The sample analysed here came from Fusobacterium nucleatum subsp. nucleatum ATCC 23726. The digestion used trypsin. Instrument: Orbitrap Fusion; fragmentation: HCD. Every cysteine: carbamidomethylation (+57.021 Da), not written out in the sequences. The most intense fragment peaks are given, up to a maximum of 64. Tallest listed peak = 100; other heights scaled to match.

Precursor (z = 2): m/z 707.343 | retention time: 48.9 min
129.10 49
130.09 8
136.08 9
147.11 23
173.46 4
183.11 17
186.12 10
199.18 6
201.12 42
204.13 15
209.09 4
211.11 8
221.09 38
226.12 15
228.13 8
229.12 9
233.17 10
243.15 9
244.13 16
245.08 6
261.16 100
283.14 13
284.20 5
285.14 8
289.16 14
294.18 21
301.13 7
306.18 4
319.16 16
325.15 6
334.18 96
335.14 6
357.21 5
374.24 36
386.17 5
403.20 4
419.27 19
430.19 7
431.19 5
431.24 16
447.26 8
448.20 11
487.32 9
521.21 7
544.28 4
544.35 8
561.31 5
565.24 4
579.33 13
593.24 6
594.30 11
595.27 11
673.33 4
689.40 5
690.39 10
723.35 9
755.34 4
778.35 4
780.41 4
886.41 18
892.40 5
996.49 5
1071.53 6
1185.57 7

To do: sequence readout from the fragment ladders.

The 2+ precursor ion, m/z 707.343, has neutral mass 1412.671 Da.

The y-ion series, read from the C-terminus, with a start of 19.018 (water plus a proton):
y1 147.11: +128.09 = K
y2 294.18: +147.07 = F
y3 431.24: +137.06 = H
y4 594.30: +163.06 = Y
y5 723.35: +129.05 = E
y6 886.41: +163.06 = Y
y8 1071.53: +185.12 = a gap, perhaps G + K
y9 1185.57: +114.04 = N
Final y -> MH+: 228.11 = a gap, perhaps D + L/I, or E + V, or M + P

What the steps support is {228.11}N{185.12}YEYHFK; they leave the rest open.

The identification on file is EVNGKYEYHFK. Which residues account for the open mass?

228.11: EV, 228.111 by calculation
185.12: GK, 185.116 by calculation
Total: 1412.672 Da calculated, 1412.671 Da from the precursor.

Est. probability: 99%
Marked peaks: y1-H2O at 129.10, y1-NH3 at 130.09, imm Y at 136.08, y1 at 147.11, a2 at 201.12, b2-H2O at 211.11, b2 at 229.12, y2 at 294.18, b3-H2O at 325.15, y3 at 431.24, internal YEYH at 593.24, y4 at 594.30, b6-H2O at 673.33, y5 at 723.35, y6 at 886.41, y7-H2O at 996.49, y8 at 1071.53, y9 at 1185.57